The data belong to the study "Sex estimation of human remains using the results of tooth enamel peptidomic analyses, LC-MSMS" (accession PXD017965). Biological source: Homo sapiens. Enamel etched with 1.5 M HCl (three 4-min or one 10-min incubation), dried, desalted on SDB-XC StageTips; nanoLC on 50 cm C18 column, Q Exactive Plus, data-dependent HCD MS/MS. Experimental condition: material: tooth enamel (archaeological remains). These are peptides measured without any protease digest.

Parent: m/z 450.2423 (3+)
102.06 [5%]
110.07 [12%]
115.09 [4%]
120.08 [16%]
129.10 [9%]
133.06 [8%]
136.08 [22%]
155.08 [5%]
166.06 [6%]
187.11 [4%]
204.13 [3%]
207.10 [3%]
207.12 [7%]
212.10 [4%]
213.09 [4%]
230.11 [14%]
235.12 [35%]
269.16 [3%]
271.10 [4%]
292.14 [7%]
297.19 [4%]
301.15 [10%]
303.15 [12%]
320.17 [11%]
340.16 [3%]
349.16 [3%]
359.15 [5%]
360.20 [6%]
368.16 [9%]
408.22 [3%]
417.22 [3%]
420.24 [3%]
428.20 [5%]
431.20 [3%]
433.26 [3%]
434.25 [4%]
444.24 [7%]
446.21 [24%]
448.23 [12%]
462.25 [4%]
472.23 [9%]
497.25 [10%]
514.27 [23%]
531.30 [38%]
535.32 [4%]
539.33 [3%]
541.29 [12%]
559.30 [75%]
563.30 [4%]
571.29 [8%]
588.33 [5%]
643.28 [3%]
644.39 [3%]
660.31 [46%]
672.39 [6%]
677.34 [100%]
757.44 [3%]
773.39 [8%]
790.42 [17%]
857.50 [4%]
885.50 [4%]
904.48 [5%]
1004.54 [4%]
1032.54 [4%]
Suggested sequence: PHGPGLIYRQPN - 0.99
Elemental formula: C61H93N19O16
Calculated monoisotopic mass: 1347.7048 Da
Mass error: +0.2 ppm
Intensity explained: 75%
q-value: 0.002
Protein match: Alpha-2-HS-glycoprotein (AHSG, P02765)
Location: 20-31
Residues the ladder does not order: P1-H2, P4-G5, R9-Q10
Fragment ions: 110.07 immonium H, 133.06 y1, 136.08 immonium Y, 155.08 internal-GP, 207.12 a2, 212.10 y2-18, 213.09 y2-17, 230.11 y2, 235.12 b2, 292.14 b3, 320.17 internal-YR, 340.16 y3-18, 349.16 internal-HGPG, 428.20 b5-18, 433.26 internal-IYR, 444.24 precursor-18^3+, 446.21 b5, 448.23 internal-YRQ, 497.25 y4-17, 514.27 y4, 531.30 a6, 541.29 b6-18, 559.30 b6, 644.39 a7, 660.31 y5-17, 672.39 b7, 677.34 y5, 773.39 y6-17, 790.42 y6